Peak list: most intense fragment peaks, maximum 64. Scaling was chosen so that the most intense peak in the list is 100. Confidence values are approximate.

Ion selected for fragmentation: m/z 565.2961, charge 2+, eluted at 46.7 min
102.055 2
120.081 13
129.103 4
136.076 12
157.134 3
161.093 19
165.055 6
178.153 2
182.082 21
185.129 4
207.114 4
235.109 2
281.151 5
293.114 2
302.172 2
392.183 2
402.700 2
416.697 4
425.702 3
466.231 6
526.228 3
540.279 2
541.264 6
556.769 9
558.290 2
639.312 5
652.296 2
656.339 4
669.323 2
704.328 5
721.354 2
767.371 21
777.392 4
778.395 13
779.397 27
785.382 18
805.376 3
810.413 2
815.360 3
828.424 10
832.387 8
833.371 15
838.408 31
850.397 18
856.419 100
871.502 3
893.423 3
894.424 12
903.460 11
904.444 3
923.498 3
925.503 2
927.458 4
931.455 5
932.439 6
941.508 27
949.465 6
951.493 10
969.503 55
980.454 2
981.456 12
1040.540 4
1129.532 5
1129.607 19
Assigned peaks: 102.055 -> a1, 157.134 -> internal AI-CO, 161.093 -> y2, 185.129 -> internal AI, 526.228 -> b4-H2O, 639.312 -> b5-H2O, 767.371 -> b6-H2O, 785.382 -> b6, 828.424 -> a7, 838.408 -> b7-H2O, 856.419 -> b7, 871.502 -> y8, 941.508 -> a8, 951.493 -> b8-H2O, 969.503 -> b8, 1040.540 -> b9
Assignment: EEERLQAIAA, 0.99
Modifications: none; Calculated mass: 1128.5775 Da; Mass error: +0.1 ppm; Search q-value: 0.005; From protein: snRNA-activating protein complex subunit 4 (SNAPC4, Q5SXM2); Position in protein: 301-310

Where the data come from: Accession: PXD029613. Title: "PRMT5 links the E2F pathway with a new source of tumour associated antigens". Organism of origin: Homo sapiens. Conditions of this sample: strain: HCT116; material: colon cancer cells. Data were acquired on peptides that had not been treated with a protease. The experiment used Orbitrap Fusion Lumos as its mass spectrometer.